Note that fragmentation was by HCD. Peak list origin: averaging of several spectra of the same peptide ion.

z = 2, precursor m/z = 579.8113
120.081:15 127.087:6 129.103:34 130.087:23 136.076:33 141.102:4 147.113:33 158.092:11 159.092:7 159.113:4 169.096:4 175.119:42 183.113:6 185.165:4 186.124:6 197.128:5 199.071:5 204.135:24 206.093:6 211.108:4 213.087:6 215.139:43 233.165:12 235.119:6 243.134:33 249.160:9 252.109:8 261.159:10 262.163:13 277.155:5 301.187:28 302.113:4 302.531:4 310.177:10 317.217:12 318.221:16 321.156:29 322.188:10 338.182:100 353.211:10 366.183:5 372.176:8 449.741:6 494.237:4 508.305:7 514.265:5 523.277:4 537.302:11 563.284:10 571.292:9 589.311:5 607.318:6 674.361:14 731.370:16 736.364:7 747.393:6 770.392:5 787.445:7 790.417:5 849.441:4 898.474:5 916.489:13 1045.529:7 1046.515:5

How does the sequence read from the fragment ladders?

For the precursor at m/z 579.8113 in charge state 2+, the neutral mass is 1157.608 Da.

For the y series, read from the C-terminus and start from water plus a proton (19.018):
y1 147.113: +128.095 = K
y2 310.177: +163.064 = Y
y4 537.302: +227.125 = tentatively A + R, or L/I + N, or Q + V, order unknown
y5 674.361: +137.059 = H
y6 787.445: +113.084 = L/I
y7 916.489: +129.044 = E
y8 1045.529: +129.040 = E
The gap from the last y ion to the whole peptide (MH+) is 113.09, which corresponds to L/I

b ions in order from the N-terminus, measured from a proton (1.007):
b2 243.134: +242.127 = tentatively E + L/I, or K + N, order unknown
b3 372.176: +129.042 = E
b(n) 736.364: +364.188 = residues not identified by this step
b(n) 849.441: +113.077 = L/I
What is left from the last b ion to MH+ less water: 291.16 = tentatively K + Y, order unknown

Given the precursor mass, the b ion at 736.364 and the y ion at 537.302 break bonds that are 114.04 apart: N

The peptide in the match is LEELHNLYK, at 1157.608 Da by calculation. Caveat: nothing in these steps tells L from I.

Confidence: very strong
Annotated peaks: y1 147.113 | y2 310.177 | y4 537.302 | y5 674.361 | y6 787.445 | y7 916.489 | y8 1045.529 | b2 243.134 | b3 372.176 | b6 736.364 | b7 849.441 | y1-H2O 129.103 | y1-NH3 130.087 | y7-H2O 898.474 | y7-H2O 2+ 449.741 | y8-H2O 2+ 514.265 | a2 215.139 | parent-NH3 2+ 571.292 | int. ELHN 494.237 | imm(Y) 136.076 | y8 isotope 1046.515